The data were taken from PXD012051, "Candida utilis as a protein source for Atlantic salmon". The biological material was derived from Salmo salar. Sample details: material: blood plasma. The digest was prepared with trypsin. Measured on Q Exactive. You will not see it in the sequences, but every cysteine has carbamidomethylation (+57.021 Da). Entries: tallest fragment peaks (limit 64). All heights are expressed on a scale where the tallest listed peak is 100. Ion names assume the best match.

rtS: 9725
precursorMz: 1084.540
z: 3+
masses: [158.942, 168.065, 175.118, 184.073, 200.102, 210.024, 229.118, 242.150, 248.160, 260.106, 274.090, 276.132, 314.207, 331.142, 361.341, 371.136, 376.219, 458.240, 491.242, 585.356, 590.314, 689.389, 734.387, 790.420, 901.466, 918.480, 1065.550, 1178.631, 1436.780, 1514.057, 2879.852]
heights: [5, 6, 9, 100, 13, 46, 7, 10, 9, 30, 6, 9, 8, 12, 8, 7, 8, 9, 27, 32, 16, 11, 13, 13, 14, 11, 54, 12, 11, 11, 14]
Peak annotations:
248.160 y2
376.219 y3
491.242 y4
590.314 y5
689.389 y6
790.420 y7
918.480 y8
1065.550 y9
1178.631 y10
260.106 b2
331.142 b3
901.466 y8-NH3
200.102 int QA
229.118 int DL
242.150 int LQ
276.132 int QF
Best candidate: MQAQFKPLADDLQAQMEQLFQTVVDQTK, 90%
Formula: C142H227N37O46S2
Cleavages seen: 11 of 27
Source protein: Type-4 ice-structuring protein LS-12 (AFP4, B5XDA4)
Residues: 112-139
Taxon: Salmo salar
Observed mass: 3250.598 Da
Order not fixed by the main ion series: M1-Q2, Q4-Q18, T27-K28